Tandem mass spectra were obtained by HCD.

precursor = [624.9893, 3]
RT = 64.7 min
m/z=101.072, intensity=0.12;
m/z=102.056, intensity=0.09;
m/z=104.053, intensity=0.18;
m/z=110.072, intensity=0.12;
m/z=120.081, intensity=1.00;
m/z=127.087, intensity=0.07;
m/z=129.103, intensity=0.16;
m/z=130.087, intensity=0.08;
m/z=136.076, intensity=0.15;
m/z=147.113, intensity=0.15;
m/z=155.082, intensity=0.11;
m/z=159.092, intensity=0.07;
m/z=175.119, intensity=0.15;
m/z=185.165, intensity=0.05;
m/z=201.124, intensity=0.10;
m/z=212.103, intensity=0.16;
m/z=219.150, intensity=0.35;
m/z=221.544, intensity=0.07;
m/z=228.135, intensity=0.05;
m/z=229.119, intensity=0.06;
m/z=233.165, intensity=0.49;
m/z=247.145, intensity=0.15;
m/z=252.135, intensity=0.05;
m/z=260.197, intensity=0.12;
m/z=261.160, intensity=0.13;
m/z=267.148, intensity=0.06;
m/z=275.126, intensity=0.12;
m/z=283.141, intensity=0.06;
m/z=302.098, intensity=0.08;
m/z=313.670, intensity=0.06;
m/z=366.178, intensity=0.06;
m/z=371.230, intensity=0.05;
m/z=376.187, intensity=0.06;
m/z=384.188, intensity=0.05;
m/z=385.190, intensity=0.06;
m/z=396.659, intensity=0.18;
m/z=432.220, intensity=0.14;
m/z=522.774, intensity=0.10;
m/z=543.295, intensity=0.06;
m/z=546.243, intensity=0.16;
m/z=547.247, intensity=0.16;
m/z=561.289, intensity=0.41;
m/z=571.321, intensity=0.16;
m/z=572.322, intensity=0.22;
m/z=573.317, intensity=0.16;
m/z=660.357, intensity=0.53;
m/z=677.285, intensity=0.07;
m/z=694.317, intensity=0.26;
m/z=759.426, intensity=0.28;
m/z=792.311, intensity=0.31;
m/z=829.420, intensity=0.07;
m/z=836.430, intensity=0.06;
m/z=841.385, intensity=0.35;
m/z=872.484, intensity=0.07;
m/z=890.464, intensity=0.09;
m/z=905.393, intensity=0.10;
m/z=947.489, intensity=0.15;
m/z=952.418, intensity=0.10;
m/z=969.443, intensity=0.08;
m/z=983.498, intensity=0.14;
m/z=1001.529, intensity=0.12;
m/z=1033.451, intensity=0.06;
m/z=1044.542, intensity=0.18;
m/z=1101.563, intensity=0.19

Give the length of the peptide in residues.
19 residues long.

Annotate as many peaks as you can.
147.113  y1 +K
260.197  y2 +L
561.289  y5 +GDE
660.357  y6 +V
759.426  y7 +V
890.464  y8 +M
947.489  y9 +G
1044.542  y10 +P
522.774  y10(2+)
1101.563  y11 +G
261.160  b2 +FI
543.295  b6
829.420  b9 +TQG
983.498  b11 +PG
129.103  y1-H2O
130.087  y1-NH3
371.230  y3-H2O
233.165  a2
127.087  int(GP-CO)
155.082  int(GP)
212.103  int(GGP)
228.135  int(IGG)
283.141  int(QGP)
302.098  int(GDE)
384.188  int(TQGP)
385.190  int(PGMV)
101.072  immonium Q
102.056  immonium E
104.053  immonium M
120.081  immonium F

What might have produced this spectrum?
FIGGPATQGPGMVVGDELK - 99%

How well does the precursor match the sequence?
theoretical_mz=624.9890; error=+0.5 ppm.